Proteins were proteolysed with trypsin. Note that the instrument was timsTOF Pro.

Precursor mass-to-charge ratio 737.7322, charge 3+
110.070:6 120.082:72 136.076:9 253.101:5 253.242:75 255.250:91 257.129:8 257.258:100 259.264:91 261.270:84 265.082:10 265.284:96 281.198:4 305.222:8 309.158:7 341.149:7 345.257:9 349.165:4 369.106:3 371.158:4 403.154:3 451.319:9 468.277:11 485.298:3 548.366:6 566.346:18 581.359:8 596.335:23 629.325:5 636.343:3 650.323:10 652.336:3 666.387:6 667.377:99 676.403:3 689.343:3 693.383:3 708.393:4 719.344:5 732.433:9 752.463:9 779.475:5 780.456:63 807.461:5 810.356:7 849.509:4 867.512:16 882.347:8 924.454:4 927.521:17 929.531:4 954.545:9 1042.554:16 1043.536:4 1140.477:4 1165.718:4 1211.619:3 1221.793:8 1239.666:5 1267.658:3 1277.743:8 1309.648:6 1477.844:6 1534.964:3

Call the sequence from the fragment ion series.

The 3+ precursor at m/z 737.7322 corresponds to a neutral mass of 2210.175 Da.

y series from the C-terminal end, starting value H2O + H+ (19.018):
y1 451.319: +432.301 = K(+304.21)
y2 566.346: +115.027 = D
y? 867.512: +301.166 = a gap, not read here
y? 954.545: +87.033 = S
The whole peptide (MH+) lies 1256.64 above the last y ion, matching a gap, not read here

The b ladder begins at 1.007 (a proton) and is read from the N-terminus:
b1 468.277: +467.270 = Y with the terminal +304.21
b2 596.335: +128.058 = Q
b3 667.377: +71.042 = A
b4 780.456: +113.079 = L/I
b5 927.521: +147.065 = F
b6 1042.554: +115.033 = D

Between the cleavages of b 1042.554 and y 954.545, by the precursor mass: 215.09 = a mass that would fit N + T, or Q + S

Reading, N- to C-terminus: (tmtpro)-YQALFD[gap 215.09]S[gap 301.166]DK(tmtpro) (unresolved stretches are given as masses). Leu and Ile weigh the same, so both are written L.

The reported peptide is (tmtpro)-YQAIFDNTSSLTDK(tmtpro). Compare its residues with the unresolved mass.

Gap 215.09 -> NT (215.091)
Gap 301.166 -> SLT (301.164)
Calculated mass 2210.172 Da; observed 2210.175 Da.

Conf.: very high
Interpreted peaks: 451.319 is y1 | 566.346 is y2 | 867.512 is y5 | 954.545 is y6 | 468.277 is b1 | 596.335 is b2 | 667.377 is b3 | 780.456 is b4 | 927.521 is b5 | 1042.554 is b6 | 752.463 is a4 | 120.082 is immonium F | 136.076 is immonium Y